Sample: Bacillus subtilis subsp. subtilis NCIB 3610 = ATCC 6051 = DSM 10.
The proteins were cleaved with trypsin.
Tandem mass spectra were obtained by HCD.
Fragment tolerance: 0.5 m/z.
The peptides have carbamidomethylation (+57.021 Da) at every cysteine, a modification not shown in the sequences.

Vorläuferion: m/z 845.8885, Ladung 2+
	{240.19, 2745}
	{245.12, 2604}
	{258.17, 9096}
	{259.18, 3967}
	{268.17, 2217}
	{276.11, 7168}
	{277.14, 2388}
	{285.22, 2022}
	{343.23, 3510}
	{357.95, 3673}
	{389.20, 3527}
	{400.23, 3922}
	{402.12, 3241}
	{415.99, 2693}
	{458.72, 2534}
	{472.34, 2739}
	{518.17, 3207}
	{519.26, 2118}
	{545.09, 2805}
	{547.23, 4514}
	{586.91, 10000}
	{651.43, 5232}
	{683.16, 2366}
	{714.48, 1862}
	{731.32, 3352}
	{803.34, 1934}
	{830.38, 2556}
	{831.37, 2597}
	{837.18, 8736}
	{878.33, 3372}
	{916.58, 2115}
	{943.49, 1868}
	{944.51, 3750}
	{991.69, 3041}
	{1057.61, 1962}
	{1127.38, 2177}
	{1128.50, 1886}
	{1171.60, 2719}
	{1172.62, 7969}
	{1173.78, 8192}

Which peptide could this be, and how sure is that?
1. QDGFDHLTDDFGPVK (0.99)

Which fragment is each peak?
837.18 -> precursor-H2O(2+), 547.23 -> y5, 400.23 -> y4, 389.20 -> y7(2+), 343.23 -> y3, 878.33 -> y8, 991.69 -> y9, 545.09 -> b5-H2O, 683.16 -> b6-NH3, 1127.38 -> b10-NH3

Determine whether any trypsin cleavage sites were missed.
Missed sites: 0.

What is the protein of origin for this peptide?
Signal peptidase I S (sipS, P28628), residues 121 to 135.